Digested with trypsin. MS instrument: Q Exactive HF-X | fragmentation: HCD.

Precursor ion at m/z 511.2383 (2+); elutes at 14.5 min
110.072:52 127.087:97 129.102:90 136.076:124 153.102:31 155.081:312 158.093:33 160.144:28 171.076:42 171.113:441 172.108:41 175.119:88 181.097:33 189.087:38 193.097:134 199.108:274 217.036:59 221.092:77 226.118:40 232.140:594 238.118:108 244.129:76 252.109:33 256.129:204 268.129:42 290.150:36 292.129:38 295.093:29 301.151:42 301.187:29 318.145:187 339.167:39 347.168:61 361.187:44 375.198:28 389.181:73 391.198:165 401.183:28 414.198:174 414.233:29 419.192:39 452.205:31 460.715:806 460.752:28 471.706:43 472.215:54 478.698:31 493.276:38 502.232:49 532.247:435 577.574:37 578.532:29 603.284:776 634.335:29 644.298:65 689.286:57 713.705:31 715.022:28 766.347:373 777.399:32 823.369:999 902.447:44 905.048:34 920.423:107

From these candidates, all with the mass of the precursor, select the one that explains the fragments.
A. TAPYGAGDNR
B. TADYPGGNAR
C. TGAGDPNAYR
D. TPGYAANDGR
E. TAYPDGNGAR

D
b and y ions that find a matching peak: 4 for A, 3 for B, 3 for C, 12 for D and 3 for E.

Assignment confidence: 99%
Labelled peaks: int PG-CO (127.087), imm Y (136.076), int PG (155.081), y1-NH3 (158.093), a2 (171.113), y1 (175.119), b2-H2O (181.097), int GY-CO (193.097), b2 (199.108), int GY (221.092), y2 (232.140), b3-H2O (238.118), b3 (256.129), int GYA (292.129), int PGY (318.145), y3 (347.168), int PGYA (389.181), a4 (391.198), b4-H2O (401.183), b4 (419.192), y9-NH3++ (452.205), y9++ (460.715), b5-H2O (472.215), parent-H2O++ (502.232), y5 (532.247), y6 (603.284), y7 (766.347), y8 (823.369), y9 (920.423)